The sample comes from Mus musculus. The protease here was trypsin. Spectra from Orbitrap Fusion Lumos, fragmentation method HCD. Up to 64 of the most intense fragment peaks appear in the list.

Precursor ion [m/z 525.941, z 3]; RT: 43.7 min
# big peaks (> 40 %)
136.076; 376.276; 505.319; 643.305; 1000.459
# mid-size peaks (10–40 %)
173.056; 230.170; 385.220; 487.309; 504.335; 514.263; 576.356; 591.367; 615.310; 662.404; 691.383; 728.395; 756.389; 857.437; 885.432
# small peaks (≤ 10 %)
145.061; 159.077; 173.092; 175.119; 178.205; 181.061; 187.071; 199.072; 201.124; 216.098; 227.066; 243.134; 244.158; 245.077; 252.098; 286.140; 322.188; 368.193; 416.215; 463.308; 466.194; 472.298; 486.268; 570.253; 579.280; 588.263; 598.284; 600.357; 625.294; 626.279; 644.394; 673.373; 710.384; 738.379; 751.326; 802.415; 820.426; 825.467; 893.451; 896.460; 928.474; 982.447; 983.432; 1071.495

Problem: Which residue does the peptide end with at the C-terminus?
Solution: Lysine, written K.

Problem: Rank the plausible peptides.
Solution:
- RLDEELEDAEK[TMT6plex], 0.99

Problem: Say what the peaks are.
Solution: 376.276 is y1 | 505.319 is y2 | 576.356 is y3 | 691.383 is y4 | 820.426 is y5 | 385.220 is b3 | 514.263 is b4 | 643.305 is b5 | 756.389 is b6 | 885.432 is b7 | 1000.459 is b8 | 1071.495 is b9 | 487.309 is y2-H2O | 244.158 is y2-H2O++ | 673.373 is y4-H2O | 802.415 is y5-H2O | 368.193 is b3-NH3 | 625.294 is b5-H2O | 626.279 is b5-NH3 | 738.379 is b6-H2O | 982.447 is b8-H2O | 983.432 is b8-NH3 | 486.268 is a4 | 615.310 is a5 | 728.395 is a6 | 857.437 is a7 | 159.077 is int. DA-CO | 187.071 is int. DA | 227.066 is int. DE-H2O | 243.134 is int. EL | 245.077 is int. DE | 230.170 is tag ion